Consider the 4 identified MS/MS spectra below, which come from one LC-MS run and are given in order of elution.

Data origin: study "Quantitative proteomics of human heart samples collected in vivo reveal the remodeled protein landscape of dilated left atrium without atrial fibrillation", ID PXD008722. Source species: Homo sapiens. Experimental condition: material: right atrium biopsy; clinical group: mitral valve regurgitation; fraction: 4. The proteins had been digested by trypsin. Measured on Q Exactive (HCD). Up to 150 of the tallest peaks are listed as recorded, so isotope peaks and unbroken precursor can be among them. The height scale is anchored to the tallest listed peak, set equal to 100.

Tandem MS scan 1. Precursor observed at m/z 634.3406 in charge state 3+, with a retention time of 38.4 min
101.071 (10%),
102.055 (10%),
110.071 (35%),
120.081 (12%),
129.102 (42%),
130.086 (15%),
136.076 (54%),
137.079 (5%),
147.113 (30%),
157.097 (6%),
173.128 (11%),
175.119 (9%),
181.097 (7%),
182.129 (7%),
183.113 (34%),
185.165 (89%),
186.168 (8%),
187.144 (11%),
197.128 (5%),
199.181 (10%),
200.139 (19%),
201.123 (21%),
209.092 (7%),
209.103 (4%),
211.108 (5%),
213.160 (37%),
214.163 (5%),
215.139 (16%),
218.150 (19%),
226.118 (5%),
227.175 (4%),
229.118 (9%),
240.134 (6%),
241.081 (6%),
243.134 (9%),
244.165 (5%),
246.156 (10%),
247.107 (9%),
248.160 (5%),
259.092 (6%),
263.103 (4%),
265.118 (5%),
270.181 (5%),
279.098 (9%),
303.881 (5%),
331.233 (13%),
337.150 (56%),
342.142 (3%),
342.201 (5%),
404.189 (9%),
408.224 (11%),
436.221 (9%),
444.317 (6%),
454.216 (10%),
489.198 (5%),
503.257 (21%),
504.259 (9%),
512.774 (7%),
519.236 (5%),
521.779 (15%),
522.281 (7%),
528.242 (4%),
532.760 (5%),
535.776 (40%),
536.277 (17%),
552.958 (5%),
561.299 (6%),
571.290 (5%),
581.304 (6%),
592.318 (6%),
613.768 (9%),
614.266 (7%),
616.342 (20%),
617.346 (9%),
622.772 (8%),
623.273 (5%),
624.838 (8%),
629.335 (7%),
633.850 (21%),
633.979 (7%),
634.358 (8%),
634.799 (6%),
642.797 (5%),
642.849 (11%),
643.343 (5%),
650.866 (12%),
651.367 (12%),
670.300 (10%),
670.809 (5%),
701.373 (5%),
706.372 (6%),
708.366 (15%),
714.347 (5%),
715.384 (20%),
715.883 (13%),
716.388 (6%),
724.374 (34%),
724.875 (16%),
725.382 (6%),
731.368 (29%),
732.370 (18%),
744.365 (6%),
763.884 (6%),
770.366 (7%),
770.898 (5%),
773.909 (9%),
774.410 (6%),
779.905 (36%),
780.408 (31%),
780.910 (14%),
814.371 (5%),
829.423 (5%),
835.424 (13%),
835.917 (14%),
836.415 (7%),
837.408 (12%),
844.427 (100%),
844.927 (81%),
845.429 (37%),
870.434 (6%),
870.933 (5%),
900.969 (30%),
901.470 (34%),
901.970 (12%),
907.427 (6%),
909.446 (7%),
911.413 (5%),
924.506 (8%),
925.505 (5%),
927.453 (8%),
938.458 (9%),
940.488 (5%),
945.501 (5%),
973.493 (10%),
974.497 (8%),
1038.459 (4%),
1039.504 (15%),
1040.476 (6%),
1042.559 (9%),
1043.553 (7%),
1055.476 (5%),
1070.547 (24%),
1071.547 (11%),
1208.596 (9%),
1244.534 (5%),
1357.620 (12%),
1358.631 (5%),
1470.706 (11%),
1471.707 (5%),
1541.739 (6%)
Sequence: VLEEEAAREEQATLLAK as its M+1 isotope
Match confidence: high, 99%
Fragment matches:
m/z 147.113: y(1)
m/z 218.150: y(2)
m/z 331.233: y(3)
m/z 444.317: y(4)
m/z 650.866: y(12)²⁺
m/z 715.384: y(13)²⁺
m/z 779.905: y(14)²⁺
m/z 844.427: y(15)²⁺
m/z 900.969: y(16)²⁺
m/z 213.160: b(2)
m/z 342.201: b(3)
m/z 129.102: y(1)-H2O
m/z 130.086: y(1)-NH3
m/z 200.139: y(2)-H2O
m/z 201.123: y(2)-NH3
m/z 770.898: y(14)-H2O²⁺
m/z 835.424: y(15)-H2O²⁺
m/z 185.165: a(2)
m/z 101.071: immonium Q
m/z 102.055: immonium E
m/z 186.168: a(2)+i
m/z 214.163: b(2)+i
m/z 651.367: y(12)²⁺+i
m/z 715.883: y(13)²⁺+i
m/z 716.388: y(13)²⁺+2i
m/z 780.408: y(14)²⁺+i
m/z 780.910: y(14)²⁺+2i
m/z 844.927: y(15)²⁺+i
m/z 845.429: y(15)²⁺+2i
m/z 901.470: y(16)²⁺+i
m/z 901.970: y(16)²⁺+2i

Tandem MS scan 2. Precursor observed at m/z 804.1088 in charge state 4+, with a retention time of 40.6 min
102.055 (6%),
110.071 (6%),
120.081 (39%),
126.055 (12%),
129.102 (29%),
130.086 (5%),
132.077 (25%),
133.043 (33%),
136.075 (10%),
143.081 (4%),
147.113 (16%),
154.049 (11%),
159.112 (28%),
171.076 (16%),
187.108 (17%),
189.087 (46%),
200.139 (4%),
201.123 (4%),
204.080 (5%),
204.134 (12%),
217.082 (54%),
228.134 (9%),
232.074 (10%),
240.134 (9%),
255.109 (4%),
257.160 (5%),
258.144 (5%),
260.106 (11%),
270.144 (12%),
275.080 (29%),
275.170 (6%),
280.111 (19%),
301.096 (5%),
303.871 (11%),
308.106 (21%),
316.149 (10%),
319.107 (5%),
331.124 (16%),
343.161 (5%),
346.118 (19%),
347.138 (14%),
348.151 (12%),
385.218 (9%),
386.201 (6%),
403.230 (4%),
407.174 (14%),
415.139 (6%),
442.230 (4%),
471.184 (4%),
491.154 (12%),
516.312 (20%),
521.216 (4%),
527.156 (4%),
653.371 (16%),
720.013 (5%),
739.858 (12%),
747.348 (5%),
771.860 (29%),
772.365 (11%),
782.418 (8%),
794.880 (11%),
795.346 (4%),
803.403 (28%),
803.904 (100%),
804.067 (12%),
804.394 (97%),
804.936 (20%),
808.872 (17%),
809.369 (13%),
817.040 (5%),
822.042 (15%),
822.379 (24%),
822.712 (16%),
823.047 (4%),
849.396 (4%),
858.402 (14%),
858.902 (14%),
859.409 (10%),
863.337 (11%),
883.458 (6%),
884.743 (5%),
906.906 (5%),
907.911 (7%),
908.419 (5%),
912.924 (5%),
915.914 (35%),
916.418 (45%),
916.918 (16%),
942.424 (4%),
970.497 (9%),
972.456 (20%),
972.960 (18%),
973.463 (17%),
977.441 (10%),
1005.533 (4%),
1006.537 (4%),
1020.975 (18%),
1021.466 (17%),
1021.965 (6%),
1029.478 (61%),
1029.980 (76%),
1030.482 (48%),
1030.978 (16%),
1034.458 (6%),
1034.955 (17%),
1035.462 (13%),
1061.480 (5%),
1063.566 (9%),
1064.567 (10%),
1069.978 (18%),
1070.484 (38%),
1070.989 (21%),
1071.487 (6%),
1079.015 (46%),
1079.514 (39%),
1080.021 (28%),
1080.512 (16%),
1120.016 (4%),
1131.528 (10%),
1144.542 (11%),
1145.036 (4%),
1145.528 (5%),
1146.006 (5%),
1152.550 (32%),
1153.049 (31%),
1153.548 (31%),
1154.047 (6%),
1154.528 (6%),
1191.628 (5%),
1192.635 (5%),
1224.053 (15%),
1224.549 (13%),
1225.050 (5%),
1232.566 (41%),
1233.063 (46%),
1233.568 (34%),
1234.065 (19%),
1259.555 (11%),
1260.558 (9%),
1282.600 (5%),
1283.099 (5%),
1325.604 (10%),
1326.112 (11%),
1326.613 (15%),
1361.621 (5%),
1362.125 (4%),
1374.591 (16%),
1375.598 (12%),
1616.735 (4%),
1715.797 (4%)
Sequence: SENC[+57.0215]ASVC[+57.0215]FVNLDVNKDEC[+57.0215]STEHLQQK as its M+2 isotope
Match confidence: high, 99%
Fragment matches:
m/z 147.113: y(1)
m/z 275.170: y(2)
m/z 403.230: y(3)
m/z 516.312: y(4)
m/z 653.371: y(5)
m/z 782.418: y(6)
m/z 883.458: y(7)
m/z 442.230: y(7)²⁺
m/z 970.497: y(8)
m/z 1259.555: y(10)
m/z 1374.591: y(11)
m/z 1616.735: y(13)
m/z 808.872: y(13)²⁺
m/z 1715.797: y(14)
m/z 858.402: y(14)²⁺
m/z 915.914: y(15)²⁺
m/z 972.456: y(16)²⁺
m/z 1029.478: y(17)²⁺
m/z 1079.015: y(18)²⁺
m/z 1152.550: y(19)²⁺
m/z 1232.566: y(20)²⁺
m/z 822.042: y(20)³⁺
m/z 1325.604: y(22)²⁺
m/z 217.082: b(2)
m/z 331.124: b(3)
m/z 491.154: b(4)
m/z 129.102: y(1)-H2O
m/z 130.086: y(1)-NH3
m/z 257.160: y(2)-H2O
m/z 258.144: y(2)-NH3
m/z 385.218: y(3)-H2O
m/z 386.201: y(3)-NH3
m/z 849.396: y(14)-H2O²⁺
m/z 906.906: y(15)-H2O²⁺
m/z 1020.975: y(17)-NH3²⁺
m/z 1224.053: y(20)-NH3²⁺
m/z 189.087: a(2)
m/z 159.112: internal-SV-CO
m/z 187.108: internal-SV
m/z 200.139: internal-NL-CO
m/z 204.080: internal-C[+57.0215]A-CO
m/z 228.134: internal-NL
m/z 232.074: internal-C[+57.0215]A
m/z 260.106: internal-VC[+57.0215]
m/z 275.080: internal-NC[+57.0215]
m/z 280.111: internal-C[+57.0215]F-CO
m/z 301.096: internal-C[+57.0215]AS-H2O
m/z 308.106: internal-C[+57.0215]F
m/z 319.107: internal-C[+57.0215]AS
m/z 343.161: internal-NLD
m/z 346.118: internal-NC[+57.0215]A
m/z 347.138: internal-SVC[+57.0215]
m/z 407.174: internal-VC[+57.0215]F
m/z 521.216: internal-C[+57.0215]FVN
m/z 102.055: immonium E
m/z 110.071: immonium H
m/z 120.081: immonium F
m/z 133.043: immonium C(cam)
m/z 809.369: y(13)²⁺+i
m/z 822.379: y(20)³⁺+i
m/z 822.712: y(20)³⁺+2i
m/z 823.047: y(20)³⁺+3i
m/z 858.902: y(14)²⁺+i
m/z 859.409: y(14)²⁺+2i
m/z 916.418: y(15)²⁺+i
m/z 916.918: y(15)²⁺+2i
m/z 972.960: y(16)²⁺+i
m/z 973.463: y(16)²⁺+2i
m/z 1029.980: y(17)²⁺+i
m/z 1030.482: y(17)²⁺+2i
m/z 1030.978: y(17)²⁺+3i
m/z 1079.514: y(18)²⁺+i
m/z 1080.021: y(18)²⁺+2i
m/z 1153.049: y(19)²⁺+i
m/z 1153.548: y(19)²⁺+2i
m/z 1154.047: y(19)²⁺+3i
m/z 1224.549: y(20)-NH3²⁺+i
m/z 1225.050: y(20)-NH3²⁺+2i
m/z 1233.063: y(20)²⁺+i
m/z 1233.568: y(20)²⁺+2i
m/z 1234.065: y(20)²⁺+3i
m/z 1260.558: y(10)+i
m/z 1326.112: y(22)²⁺+i
m/z 1326.613: y(22)²⁺+2i
m/z 1375.598: y(11)+i

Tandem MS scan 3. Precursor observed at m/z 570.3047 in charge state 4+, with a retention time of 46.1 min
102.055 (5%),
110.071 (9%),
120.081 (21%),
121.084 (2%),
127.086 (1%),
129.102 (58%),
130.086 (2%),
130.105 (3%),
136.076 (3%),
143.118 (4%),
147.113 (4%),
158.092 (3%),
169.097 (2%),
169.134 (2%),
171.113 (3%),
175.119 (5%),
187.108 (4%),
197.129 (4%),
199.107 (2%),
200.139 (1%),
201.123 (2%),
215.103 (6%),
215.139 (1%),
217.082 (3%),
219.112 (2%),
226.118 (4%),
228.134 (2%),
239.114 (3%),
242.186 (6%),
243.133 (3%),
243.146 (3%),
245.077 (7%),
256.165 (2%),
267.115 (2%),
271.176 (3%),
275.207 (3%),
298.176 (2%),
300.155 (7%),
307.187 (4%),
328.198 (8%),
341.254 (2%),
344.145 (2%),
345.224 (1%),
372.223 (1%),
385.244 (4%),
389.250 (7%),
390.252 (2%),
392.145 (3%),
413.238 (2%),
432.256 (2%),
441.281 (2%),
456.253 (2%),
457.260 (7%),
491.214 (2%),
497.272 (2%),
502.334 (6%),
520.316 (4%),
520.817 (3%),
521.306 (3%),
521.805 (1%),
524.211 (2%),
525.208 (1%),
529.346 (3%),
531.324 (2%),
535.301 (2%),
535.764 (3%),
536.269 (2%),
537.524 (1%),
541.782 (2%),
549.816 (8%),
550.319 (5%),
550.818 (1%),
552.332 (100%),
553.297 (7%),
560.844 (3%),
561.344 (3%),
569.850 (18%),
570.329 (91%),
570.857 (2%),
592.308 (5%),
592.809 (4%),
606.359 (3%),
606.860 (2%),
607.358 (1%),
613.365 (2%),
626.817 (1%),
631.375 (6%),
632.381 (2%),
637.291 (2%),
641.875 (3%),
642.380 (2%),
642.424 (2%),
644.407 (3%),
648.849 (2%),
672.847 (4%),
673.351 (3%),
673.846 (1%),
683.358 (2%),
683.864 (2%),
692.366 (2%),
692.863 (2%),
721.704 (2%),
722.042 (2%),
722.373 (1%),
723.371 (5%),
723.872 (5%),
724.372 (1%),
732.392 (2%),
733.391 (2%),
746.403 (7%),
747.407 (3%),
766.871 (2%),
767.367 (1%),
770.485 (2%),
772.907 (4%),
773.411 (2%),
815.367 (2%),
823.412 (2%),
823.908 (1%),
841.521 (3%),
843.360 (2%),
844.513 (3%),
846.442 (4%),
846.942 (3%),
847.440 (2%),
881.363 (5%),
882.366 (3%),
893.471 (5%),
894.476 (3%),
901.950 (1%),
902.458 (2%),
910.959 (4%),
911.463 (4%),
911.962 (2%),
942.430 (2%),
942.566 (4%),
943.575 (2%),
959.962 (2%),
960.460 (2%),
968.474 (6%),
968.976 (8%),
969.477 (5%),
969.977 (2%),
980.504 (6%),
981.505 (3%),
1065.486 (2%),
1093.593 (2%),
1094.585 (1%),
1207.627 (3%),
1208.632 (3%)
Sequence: AHEGEIEDLALGPDGKLVTVGR as its M+2 isotope
Match confidence: fairly high, 90%
Fragment matches:
m/z 175.119: y(1)
m/z 432.256: y(4)
m/z 531.324: y(5)
m/z 644.407: y(6)
m/z 521.306: y(10)²⁺
m/z 549.816: y(11)²⁺
m/z 606.359: y(12)²⁺
m/z 641.875: y(13)²⁺
m/z 524.211: b(5)
m/z 637.291: b(6)
m/z 881.363: b(8)
m/z 1065.486: b(10)
m/z 158.092: y(1)-NH3
m/z 102.055: immonium E
m/z 110.071: immonium H
m/z 521.805: y(10)²⁺+i
m/z 550.319: y(11)²⁺+i
m/z 550.818: y(11)²⁺+2i
m/z 606.860: y(12)²⁺+i
m/z 607.358: y(12)²⁺+2i
m/z 642.380: y(13)²⁺+i
m/z 882.366: b(8)+i

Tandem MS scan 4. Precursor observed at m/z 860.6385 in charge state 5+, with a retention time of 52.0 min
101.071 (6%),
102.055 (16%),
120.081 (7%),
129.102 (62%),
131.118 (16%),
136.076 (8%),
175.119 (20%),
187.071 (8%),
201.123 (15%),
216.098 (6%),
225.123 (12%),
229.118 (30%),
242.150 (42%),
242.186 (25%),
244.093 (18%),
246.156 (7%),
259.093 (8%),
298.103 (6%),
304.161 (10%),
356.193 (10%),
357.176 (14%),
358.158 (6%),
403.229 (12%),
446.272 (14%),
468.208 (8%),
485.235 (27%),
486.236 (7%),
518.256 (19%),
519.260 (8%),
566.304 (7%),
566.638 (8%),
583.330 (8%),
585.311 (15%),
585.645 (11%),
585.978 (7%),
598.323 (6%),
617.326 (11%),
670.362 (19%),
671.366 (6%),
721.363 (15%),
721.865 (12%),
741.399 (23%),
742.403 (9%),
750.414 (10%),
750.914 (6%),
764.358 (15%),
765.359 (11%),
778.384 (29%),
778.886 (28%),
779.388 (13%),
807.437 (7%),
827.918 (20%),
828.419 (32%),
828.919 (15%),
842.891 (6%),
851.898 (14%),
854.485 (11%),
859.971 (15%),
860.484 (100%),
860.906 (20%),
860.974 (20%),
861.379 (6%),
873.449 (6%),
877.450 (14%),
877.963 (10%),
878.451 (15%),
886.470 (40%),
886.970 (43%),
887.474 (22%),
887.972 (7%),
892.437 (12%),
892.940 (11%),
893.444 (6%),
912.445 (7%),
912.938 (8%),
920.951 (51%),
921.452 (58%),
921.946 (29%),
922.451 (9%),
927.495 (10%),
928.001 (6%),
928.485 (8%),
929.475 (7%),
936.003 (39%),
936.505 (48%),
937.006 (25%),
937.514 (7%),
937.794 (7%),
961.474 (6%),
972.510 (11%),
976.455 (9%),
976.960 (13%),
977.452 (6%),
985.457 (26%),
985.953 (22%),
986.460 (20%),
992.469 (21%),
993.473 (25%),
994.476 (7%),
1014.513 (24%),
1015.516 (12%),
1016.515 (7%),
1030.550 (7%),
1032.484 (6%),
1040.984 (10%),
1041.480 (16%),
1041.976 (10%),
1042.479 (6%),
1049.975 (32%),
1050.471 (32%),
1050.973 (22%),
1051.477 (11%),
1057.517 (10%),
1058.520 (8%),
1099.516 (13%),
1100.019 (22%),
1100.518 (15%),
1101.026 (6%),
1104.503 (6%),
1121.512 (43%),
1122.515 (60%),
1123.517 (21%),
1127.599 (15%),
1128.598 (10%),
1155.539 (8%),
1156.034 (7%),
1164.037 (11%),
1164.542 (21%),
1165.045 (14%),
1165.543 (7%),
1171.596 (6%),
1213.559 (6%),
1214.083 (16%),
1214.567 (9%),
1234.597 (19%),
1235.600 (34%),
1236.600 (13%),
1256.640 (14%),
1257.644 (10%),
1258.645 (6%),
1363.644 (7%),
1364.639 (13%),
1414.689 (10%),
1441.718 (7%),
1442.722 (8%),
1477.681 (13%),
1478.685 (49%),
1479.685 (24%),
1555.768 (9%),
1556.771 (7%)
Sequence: LKPDTNKVAFVSAQNTGVVEVEEGEVNGQELC[+57.0215]IASHSIAR as its M+3 isotope
Match confidence: high, 98%
Fragment matches:
m/z 175.119: y(1)
m/z 246.156: y(2)
m/z 446.272: y(4)
m/z 583.330: y(5)
m/z 670.362: y(6)
m/z 741.399: y(7)
m/z 854.485: y(8)
m/z 1014.513: y(9)
m/z 1127.599: y(10)
m/z 1256.640: y(11)
m/z 1441.718: y(13)
m/z 721.363: y(13)²⁺
m/z 1555.768: y(14)
m/z 778.384: y(14)²⁺
m/z 827.918: y(15)²⁺
m/z 892.437: y(16)²⁺
m/z 920.951: y(17)²⁺
m/z 242.186: b(2)
m/z 750.414: b(14)²⁺
m/z 807.437: b(15)²⁺
m/z 886.470: b(17)²⁺
m/z 936.003: b(18)²⁺
m/z 566.304: y(5)-NH3
m/z 912.445: y(17)-NH3²⁺
m/z 976.960: y(18)-NH3²⁺
m/z 1040.984: y(19)-H2O²⁺
m/z 1041.480: y(19)-NH3²⁺
m/z 877.963: b(17)-NH3²⁺
m/z 927.495: b(18)-NH3²⁺
m/z 358.158: internal-EVE
m/z 101.071: immonium Q
m/z 102.055: immonium E
m/z 120.081: immonium F
m/z 671.366: y(6)+i
m/z 721.865: y(13)²⁺+i
m/z 742.403: y(7)+i
m/z 750.914: b(14)²⁺+i
m/z 778.886: y(14)²⁺+i
m/z 779.388: y(14)²⁺+2i
m/z 828.419: y(15)²⁺+i
m/z 828.919: y(15)²⁺+2i
m/z 886.970: b(17)²⁺+i
m/z 887.474: b(17)²⁺+2i
m/z 887.972: b(17)²⁺+3i
m/z 892.940: y(16)²⁺+i
m/z 893.444: y(16)²⁺+2i
m/z 921.452: y(17)²⁺+i
m/z 921.946: y(17)²⁺+2i
m/z 922.451: y(17)²⁺+3i
m/z 928.001: b(18)-NH3²⁺+i
m/z 936.505: b(18)²⁺+i
m/z 937.006: b(18)²⁺+2i
m/z 937.514: b(18)²⁺+3i
m/z 1015.516: y(9)+i
m/z 1016.515: y(9)+2i
m/z 1041.976: y(19)-NH3²⁺+i
m/z 1042.479: y(19)-NH3²⁺+2i
m/z 1128.598: y(10)+i
m/z 1257.644: y(11)+i
m/z 1258.645: y(11)+2i
m/z 1442.722: y(13)+i
m/z 1556.771: y(14)+i